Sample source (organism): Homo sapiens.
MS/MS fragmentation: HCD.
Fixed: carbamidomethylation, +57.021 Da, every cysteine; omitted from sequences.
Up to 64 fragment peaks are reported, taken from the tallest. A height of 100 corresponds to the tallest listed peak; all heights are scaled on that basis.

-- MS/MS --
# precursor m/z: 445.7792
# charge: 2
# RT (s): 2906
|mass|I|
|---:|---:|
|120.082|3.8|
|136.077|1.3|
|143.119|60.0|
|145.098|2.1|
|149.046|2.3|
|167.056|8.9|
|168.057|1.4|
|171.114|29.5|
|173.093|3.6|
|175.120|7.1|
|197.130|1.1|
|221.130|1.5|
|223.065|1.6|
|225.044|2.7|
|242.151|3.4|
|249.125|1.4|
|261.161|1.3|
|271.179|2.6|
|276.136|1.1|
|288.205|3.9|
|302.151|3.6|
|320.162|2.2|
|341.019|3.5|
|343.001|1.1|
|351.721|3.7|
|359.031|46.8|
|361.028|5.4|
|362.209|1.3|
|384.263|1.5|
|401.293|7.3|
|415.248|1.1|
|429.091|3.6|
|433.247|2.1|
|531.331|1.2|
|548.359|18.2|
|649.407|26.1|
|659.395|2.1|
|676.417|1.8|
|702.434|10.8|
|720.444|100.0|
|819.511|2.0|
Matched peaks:
y1 +R	175.120
y2 +I	288.205
y3 +L	401.293
y4 +F	548.359
y5 +T	649.407
y6 +A	720.444
y7 +V	819.511
b2 +AV	171.114
b3 +A	242.151
y2-NH3	271.179
y3-NH3	384.263
y4-NH3	531.331
y6-H2O	702.434
y6-H2O++	351.721
a2	143.119
int AT-CO	145.098
int AT	173.093
int TF-CO	221.130
int TF	249.125
int FL	261.161
int ATF-H2O	302.151
int ATF	320.162
int TFL	362.209
int ATFL	433.247
Imm-F	120.082
Best match: AVATFLIR (prob. 99%)
Formula: C42H71N11O10 | Monoisotopic mass: 889.5385 Da | Protein: Protein phosphatase methylesterase 1 (PPME1, Q9Y570)